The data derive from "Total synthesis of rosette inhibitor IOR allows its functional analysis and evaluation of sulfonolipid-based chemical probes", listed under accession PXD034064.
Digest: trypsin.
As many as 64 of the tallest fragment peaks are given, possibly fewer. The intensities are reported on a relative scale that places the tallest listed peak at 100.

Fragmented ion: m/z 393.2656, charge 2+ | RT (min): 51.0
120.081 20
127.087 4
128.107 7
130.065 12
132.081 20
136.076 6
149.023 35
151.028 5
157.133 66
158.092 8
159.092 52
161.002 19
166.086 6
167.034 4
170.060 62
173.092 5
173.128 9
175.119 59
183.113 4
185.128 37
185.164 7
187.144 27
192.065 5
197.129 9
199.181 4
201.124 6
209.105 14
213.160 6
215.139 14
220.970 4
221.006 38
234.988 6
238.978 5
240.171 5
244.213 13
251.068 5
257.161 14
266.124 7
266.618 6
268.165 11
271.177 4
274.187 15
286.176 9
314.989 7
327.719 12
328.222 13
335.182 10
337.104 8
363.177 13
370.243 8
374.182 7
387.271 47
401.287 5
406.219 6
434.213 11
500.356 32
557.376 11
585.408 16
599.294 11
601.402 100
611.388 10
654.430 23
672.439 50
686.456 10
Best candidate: LATLLVR, probability 0.99
PTMs: none | Molecular formula: C36H68N10O9 | Monoisotopic mass: 784.5171 Da | Intensity explained: 53% | Cleavages seen: 6 of 6 | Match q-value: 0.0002 | Observed mass: 784.517 Da | Residues the ladder does not order: none
Annotated peaks:
120.081 20 none
127.087 4 none
128.107 7 none
130.065 12 none
132.081 20 none
136.076 6 none
149.023 35 none
151.028 5 none
157.133 66 a2
158.092 8 y1-NH3
159.092 52 none
161.002 19 none
166.086 6 none
167.034 4 none
170.060 62 none
173.092 5 internal AT
173.128 9 none
175.119 59 y1
183.113 4 none
185.128 37 b2
185.164 7 internal LV-CO
187.144 27 internal TL-CO
192.065 5 none
197.129 9 internal TL-H2O
199.181 4 none
201.124 6 none
209.105 14 none
213.160 6 internal LV
215.139 14 internal TL
220.970 4 none
221.006 38 none
234.988 6 none
238.978 5 none
240.171 5 none
244.213 13 none
251.068 5 none
257.161 14 y2-NH3
266.124 7 none
266.618 6 none
268.165 11 b3-H2O
271.177 4 none
274.187 15 y2
286.176 9 b3
314.989 7 none
327.719 12 y6-H2O 2+
328.222 13 internal TLL
335.182 10 none
337.104 8 none
363.177 13 none
370.243 8 y3-NH3
374.182 7 none
387.271 47 y3
401.287 5 none
406.219 6 none
434.213 11 none
500.356 32 y4
557.376 11 none
585.408 16 none
599.294 11 none
601.402 100 y5
611.388 10 none
654.430 23 y6-H2O
672.439 50 y6
686.456 10 none